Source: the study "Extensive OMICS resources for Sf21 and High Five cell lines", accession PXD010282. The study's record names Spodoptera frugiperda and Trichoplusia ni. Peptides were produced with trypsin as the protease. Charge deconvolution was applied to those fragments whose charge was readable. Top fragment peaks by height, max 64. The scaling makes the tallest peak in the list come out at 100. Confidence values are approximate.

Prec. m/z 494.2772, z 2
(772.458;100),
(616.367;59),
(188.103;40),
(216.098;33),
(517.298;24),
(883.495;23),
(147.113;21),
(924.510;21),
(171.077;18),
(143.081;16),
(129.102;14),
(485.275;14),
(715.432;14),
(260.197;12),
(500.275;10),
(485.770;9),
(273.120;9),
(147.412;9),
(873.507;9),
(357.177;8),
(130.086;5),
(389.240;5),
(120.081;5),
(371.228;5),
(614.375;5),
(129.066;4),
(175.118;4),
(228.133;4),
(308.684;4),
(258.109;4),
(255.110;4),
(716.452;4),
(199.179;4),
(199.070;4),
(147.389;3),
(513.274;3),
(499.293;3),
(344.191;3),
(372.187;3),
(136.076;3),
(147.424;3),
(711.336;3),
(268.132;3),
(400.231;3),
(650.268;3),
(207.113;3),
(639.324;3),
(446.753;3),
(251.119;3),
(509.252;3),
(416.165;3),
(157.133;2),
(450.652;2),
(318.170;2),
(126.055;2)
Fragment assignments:
129.102,y1-H2O
130.086,y1-NH3
147.113,y1
188.103,a2
199.070,b2-NH3
216.098,b2
228.133,internal VQ
255.110,b3-H2O
258.109,internal QE
260.197,y2
273.120,b3
308.684,y5^2+
344.191,a4
357.177,internal VQE
371.228,y3-H2O
372.187,b4
389.240,y3
485.275,precursor-H2O^2+
485.770,precursor-NH3^2+
499.293,y4-H2O
500.275,y4-NH3
517.298,y4
616.367,y5
711.336,b7-NH3
715.432,y6
772.458,y7
873.507,y8
Putative peptide: NTGVVQEIK (almost certain)
Mods: none; Elemental formula: C42H74N12O15; Theoretical neutral mass: 986.5397 Da; Error: +0.2 ppm; Share of listed intensity explained: 73%; Cleavages seen: 8 of 8; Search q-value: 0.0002; From protein: Activating signal cointegrator 1 complex subunit 2 isoform X1 (LOC113503989, A0A7E5WMJ3); Position in protein: 25-33; Neutral mass: 986.540 Da; Stretches of unproven order: none